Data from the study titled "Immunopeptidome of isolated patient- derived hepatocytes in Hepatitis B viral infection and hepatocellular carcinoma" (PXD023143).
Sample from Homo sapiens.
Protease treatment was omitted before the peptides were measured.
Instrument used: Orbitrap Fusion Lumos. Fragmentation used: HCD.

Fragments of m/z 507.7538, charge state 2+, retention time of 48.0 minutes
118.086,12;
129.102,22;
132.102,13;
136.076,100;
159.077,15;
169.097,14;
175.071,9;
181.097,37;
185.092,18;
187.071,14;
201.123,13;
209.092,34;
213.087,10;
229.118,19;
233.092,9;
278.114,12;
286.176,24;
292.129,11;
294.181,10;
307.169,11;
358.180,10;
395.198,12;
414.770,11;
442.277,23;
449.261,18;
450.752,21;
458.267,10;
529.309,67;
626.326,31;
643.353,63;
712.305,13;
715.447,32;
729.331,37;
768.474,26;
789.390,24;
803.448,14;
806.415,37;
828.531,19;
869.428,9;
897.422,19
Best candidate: [Gln->pyro-Glu]-QPYNSRPAV - 0.99
Mods: cyclisation to pyroglutamate on the N-terminus | Theoretical neutral mass: 1013.4930 Da | Intensity explained: 63% | Backbone bonds with an ion: 6 of 8 | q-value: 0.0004 | Protein match: ELL-associated factor 1 (EAF1, Q96JC9) | Taxon: Homo sapiens | Neutral mass: 1013.493 Da | Stretches of unproven order: Q1-P2, P7-A8
Annotated peaks: y(1) 118.086; y(3) 286.176; y(4) 442.277; y(5) 529.309; y(6) 643.353; y(7) 806.415; b(2) 209.092; b(6) 729.331; b(8) 897.422; y(6)-NH3 626.326; y(7)-NH3 789.390; y(7)-NH3 2+ 395.198; b(6)-NH3 712.305; a(2) 181.097; a(8) 869.428; internal PA 169.097; internal YN 278.114; immonium Y 136.076